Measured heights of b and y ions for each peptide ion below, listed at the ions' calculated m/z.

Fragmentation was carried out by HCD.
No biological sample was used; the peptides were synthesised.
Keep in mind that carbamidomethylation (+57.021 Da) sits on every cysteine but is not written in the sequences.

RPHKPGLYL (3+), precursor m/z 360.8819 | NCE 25
-----
132.102|714 = y1
254.161|837 = b2
260.161|96 = b4(2+)
295.165|218 = y2
337.198|60 = b6(2+)
391.220|216 = b3
393.740|788 = b7(2+)
408.249|117 = y3
414.242|207 = y7(2+)
475.272|1000 = b8(2+)
519.315|105 = b4
562.324|96 = y5
-----

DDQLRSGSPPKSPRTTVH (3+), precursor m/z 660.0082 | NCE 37
-----
156.077|1000 = y1
231.061|48 = b2
255.145|41 = y2
355.701|15 = y6(2+)
359.120|66 = b3
386.683|16 = b7(2+)
399.217|29 = y7(2+)
430.199|23 = b8(2+)
457.241|16 = y4
478.725|15 = b9(2+)
511.791|109 = y9(2+)
560.317|147 = y10(2+)
628.305|43 = b5
634.815|39 = b12(2+)
675.860|23 = y13(2+)
710.394|168 = y6
761.392|19 = b14(2+)
772.358|59 = b7
797.426|274 = y7
810.452|18 = y15(2+)
811.916|14 = b15(2+)
859.390|466 = b8
862.440|99 = b16(2+)
911.974|125 = b17(2+)
925.521|114 = y8
1022.574|236 = y9
-----

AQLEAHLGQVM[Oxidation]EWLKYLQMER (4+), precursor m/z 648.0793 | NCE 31
-----
175.119|459 = y1
200.103|1000 = b2
304.162|125 = y2
313.187|138 = b3
435.202|141 = y3
484.255|278 = y7(2+)
540.797|130 = y8(2+)
563.261|347 = y4
584.303|126 = b15(3+)
633.837|182 = y9(2+)
676.345|338 = y5
676.352|338 = b17(3+)
693.017|305 = y16(3+)
716.696|243 = y17(3+)
759.710|198 = y18(3+)
771.876|237 = y11(2+)
797.405|821 = y19(3+)
839.408|545 = y6
913.950|555 = y14(2+)
967.503|482 = y7
970.492|404 = y15(2+)
1080.587|269 = y8
-----

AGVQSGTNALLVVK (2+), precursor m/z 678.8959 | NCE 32
-----
129.066|57 = b2
147.113|280 = y1
228.134|671 = b3
246.181|392 = y2
345.250|309 = y3
356.193|116 = b4
443.225|64 = b5
458.334|327 = y4
500.246|24 = b6
565.332|58 = y11(2+)
571.418|167 = y5
601.294|12 = b7
642.455|174 = y6
756.498|147 = y7
786.374|36 = b9
899.458|34 = b10
914.567|527 = y9
1001.599|1000 = y10
1012.542|26 = b11
1129.658|214 = y11
-----

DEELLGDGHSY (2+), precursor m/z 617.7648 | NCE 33
-----
182.081|214 = y1
245.077|980 = b2
269.113|193 = y2
374.119|1000 = b3
374.667|15 = y7(2+)
406.172|129 = y3
463.194|157 = y4
487.203|253 = b4
578.221|105 = y5
635.242|777 = y6
748.326|546 = y7
861.410|193 = y8
990.453|84 = y9
-----

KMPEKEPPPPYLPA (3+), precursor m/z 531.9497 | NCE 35
-----
187.108|1000 = y2
260.143|60 = b2
300.192|17 = y3
357.195|7 = b3
420.718|14 = b7(2+)
469.244|26 = b8(2+)
486.238|7 = b4
517.771|59 = b9(2+)
560.308|4 = y5
566.297|51 = b10(2+)
614.333|6 = b5
647.829|53 = b11(2+)
657.361|5 = y6
704.371|23 = b12(2+)
743.376|6 = b6
840.428|6 = b7
937.481|9 = b8
1034.534|5 = b9
1294.650|11 = b11
-----

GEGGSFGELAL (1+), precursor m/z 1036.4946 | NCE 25
-----
187.071|38 = b2
203.139|20 = y2
244.093|39 = b3
301.114|27 = b4
316.223|28 = y3
388.146|46 = b5
445.266|18 = y4
502.287|56 = y5
535.215|226 = b6
592.236|102 = b7
649.356|160 = y6
721.279|454 = b8
736.388|54 = y7
793.409|17 = y8
834.363|824 = b9
850.430|132 = y9
905.400|1000 = b10
-----

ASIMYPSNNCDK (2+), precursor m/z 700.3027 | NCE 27
-----
147.113|36 = y1
272.160|177 = b3
403.201|71 = b4
417.674|42 = y7(2+)
499.206|137 = y8(2+)
834.341|1000 = y7
997.404|469 = y8
1128.445|270 = y9
-----